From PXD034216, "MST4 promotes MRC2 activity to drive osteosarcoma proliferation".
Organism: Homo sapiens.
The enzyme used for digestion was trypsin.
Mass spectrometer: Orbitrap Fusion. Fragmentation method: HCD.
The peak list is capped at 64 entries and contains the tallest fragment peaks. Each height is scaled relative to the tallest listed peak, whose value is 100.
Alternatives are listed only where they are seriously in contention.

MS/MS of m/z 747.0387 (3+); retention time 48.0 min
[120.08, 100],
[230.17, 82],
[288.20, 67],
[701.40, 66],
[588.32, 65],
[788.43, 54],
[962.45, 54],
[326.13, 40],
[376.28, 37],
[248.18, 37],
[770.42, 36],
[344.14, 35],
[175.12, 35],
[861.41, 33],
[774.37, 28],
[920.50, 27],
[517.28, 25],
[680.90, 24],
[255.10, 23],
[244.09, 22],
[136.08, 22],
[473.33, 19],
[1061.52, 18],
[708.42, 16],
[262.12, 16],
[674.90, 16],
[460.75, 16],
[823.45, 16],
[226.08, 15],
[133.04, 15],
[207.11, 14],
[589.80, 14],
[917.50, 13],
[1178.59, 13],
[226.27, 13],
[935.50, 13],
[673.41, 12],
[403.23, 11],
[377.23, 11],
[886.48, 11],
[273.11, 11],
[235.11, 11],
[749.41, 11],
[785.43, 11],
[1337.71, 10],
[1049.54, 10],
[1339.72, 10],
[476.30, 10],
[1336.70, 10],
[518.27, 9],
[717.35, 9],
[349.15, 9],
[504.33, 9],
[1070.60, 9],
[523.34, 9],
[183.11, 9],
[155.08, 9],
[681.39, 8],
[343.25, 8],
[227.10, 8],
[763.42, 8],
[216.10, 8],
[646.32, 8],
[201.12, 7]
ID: (+229.16)-ASEALSFNEVTSGAQDDLR [confident, 99%]
Calculated monoisotopic mass: 2238.0967 Da; Precursor error: -1.1 ppm; Share of listed intensity explained: 64%; Bond coverage: 15 of 18; From protein: Mitochondrial inner membrane m-AAA protease component paraplegin (SPG7, Q9UQ90); Order taken from the database: A1-E3, Q15-D16
Fragment matches: 120.08 [imm F]; 175.12 [y1+]; 183.11 [LS-H2O internal]; 201.12 [LS internal]; 207.11 [SF-CO internal]; 216.10 [SGA internal]; 226.08 [NE-H2O internal]; 230.17 [whole tag]; 235.11 [SF internal]; 244.09 [NE internal]; 262.12 [FN internal]; 288.20 [y2+]; 344.14 [DDL internal]; 349.15 [SFN internal]; 403.23 [y3+]; 517.28 [b3+]; 588.32 [b4+]; 646.32 [y5+]; 673.41 [a5+]; 701.40 [b5+]; 717.35 [y6+]; 770.42 [b6-H2O+]; 774.37 [y7+]; 788.43 [b6+]; 861.41 [y8+]; 917.50 [b7-H2O+]; 935.50 [b7+]; 962.45 [y9+]; 1049.54 [b8+]; 1061.52 [y10+]; 1178.59 [b9+]